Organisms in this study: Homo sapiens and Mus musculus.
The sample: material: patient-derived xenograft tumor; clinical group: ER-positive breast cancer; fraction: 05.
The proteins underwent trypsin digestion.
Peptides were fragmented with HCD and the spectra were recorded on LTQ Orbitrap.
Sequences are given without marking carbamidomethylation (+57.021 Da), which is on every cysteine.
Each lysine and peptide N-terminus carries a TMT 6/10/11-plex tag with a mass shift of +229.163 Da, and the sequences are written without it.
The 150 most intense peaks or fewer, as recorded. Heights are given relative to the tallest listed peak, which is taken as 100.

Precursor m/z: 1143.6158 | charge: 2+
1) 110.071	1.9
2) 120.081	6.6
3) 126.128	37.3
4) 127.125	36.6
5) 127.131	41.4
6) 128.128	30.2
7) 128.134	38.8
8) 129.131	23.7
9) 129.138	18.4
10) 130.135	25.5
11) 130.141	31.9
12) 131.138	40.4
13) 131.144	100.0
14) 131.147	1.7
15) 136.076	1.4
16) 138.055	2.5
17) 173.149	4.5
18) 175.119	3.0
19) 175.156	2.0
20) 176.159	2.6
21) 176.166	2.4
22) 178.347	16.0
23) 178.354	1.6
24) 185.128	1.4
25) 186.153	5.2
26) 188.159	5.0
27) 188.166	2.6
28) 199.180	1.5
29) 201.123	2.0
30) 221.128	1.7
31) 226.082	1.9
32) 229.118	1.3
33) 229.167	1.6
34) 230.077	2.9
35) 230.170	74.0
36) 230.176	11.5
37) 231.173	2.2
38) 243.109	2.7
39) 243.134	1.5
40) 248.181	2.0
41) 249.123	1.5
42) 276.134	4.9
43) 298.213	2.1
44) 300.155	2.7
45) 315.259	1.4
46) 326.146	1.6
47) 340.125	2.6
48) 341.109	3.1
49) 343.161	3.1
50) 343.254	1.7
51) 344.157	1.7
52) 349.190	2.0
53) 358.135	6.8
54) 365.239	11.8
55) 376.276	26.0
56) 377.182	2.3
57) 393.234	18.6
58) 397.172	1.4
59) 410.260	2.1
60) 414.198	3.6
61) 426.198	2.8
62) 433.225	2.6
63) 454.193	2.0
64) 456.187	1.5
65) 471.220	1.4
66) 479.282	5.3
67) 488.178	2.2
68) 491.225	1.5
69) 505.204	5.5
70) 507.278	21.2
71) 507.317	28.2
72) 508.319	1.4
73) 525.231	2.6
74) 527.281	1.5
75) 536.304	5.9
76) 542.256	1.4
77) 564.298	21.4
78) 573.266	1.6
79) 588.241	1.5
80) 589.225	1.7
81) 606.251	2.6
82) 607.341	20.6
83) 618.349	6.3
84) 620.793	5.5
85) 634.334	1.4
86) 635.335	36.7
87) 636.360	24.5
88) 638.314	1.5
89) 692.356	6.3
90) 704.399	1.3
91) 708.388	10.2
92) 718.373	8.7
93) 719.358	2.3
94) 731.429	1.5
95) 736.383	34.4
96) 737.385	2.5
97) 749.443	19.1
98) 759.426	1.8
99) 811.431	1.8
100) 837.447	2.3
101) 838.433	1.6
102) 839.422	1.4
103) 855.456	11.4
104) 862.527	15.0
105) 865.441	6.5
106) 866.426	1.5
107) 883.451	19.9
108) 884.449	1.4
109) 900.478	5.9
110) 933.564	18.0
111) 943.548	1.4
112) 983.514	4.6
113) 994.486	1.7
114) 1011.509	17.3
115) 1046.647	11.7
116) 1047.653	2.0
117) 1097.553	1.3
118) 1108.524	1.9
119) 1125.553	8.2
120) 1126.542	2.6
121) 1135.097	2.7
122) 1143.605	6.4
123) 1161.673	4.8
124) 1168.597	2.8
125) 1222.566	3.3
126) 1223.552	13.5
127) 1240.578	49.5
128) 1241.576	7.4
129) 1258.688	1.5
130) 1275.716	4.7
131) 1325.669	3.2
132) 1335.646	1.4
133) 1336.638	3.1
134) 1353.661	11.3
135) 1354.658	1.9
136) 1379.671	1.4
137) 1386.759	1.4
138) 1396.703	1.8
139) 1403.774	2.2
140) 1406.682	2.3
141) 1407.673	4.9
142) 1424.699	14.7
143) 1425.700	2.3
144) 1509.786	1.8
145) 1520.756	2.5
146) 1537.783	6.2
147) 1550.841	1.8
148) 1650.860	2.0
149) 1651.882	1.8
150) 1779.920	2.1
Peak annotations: {"376.276": "y1+", "507.317": "y2+", "636.360": "y3+", "749.443": "y4+", "862.527": "y5+", "933.564": "y6+", "1046.647": "y7+", "1161.673": "y8+", "1275.716": "y9+", "1403.774": "y10+", "1550.841": "y11+", "393.234": "b1+", "507.278": "b2+", "564.298": "b3+", "635.335": "b4+", "736.383": "b5+", "883.451": "b6+", "1011.509": "b7+", "1125.553": "b8+", "1240.578": "b9+", "1353.661": "b10+", "1424.699": "b11+", "1537.783": "b12+", "1650.860": "b13+", "1779.920": "b14+", "618.349": "y3-H2O+", "731.429": "y4-H2O+", "1258.688": "y9-NH3+", "1386.759": "y10-NH3+", "718.373": "b5-H2O+", "719.358": "b5-NH3+", "865.441": "b6-H2O+", "866.426": "b6-NH3+", "994.486": "b7-NH3+", "1108.524": "b8-NH3+", "1222.566": "b9-H2O+", "1223.552": "b9-NH3+", "1335.646": "b10-H2O+", "1336.638": "b10-NH3+", "1406.682": "b11-H2O+", "1407.673": "b11-NH3+", "1520.756": "b12-NH3+", "365.239": "a1+", "479.282": "a2+", "536.304": "a3+", "607.341": "a4+", "708.388": "a5+", "855.456": "a6+", "983.514": "a7+", "1097.553": "a8+", "1325.669": "a10+", "1396.703": "a11+", "1509.786": "a12+", "1135.097": "precursor-NH3++", "185.128": "internal IA", "201.123": "internal DI-CO", "221.128": "internal TF-CO", "229.118": "internal DI", "230.077": "internal ND", "243.109": "internal QN", "243.134": "internal IE", "249.123": "internal TF", "276.134": "internal FQ", "298.213": "internal IAL", "300.155": "internal DIA", "343.161": "internal NDI", "344.157": "internal NGAT", "358.135": "internal QND", "377.182": "internal TFQ", "414.198": "internal NDIA", "471.220": "internal QNDI", "491.225": "internal TFQN", "505.204": "internal FQND", "120.081": "immonium F", "136.076": "immonium Y", "230.170": "intact tag", "126.128": "reporter ion", "127.125": "reporter ion", "127.131": "reporter ion", "128.128": "reporter ion", "128.134": "reporter ion", "129.131": "reporter ion", "129.138": "reporter ion", "130.135": "reporter ion", "130.141": "reporter ion", "131.138": "reporter ion", "131.144": "reporter ion", "131.147": "reporter ion", "231.173": "intact tag M+1", "508.319": "y2+ M+1", "737.385": "b5+ M+1", "884.449": "b6+ M+1", "1047.653": "y7+ M+1", "1241.576": "b9+ M+1", "1354.658": "b10+ M+1", "1425.700": "b11+ M+1"}
Candidates, best first:
1) YNGATFQNDIALIEMK - 99%
PTMs: only the fixed ones
Monoisotopic mass: 2285.2131 Da
Precursor error: +1.7 ppm
Bonds covered: 15 of 15
Protein's organism: Mus musculus
Measured neutral mass: 2285.217 Da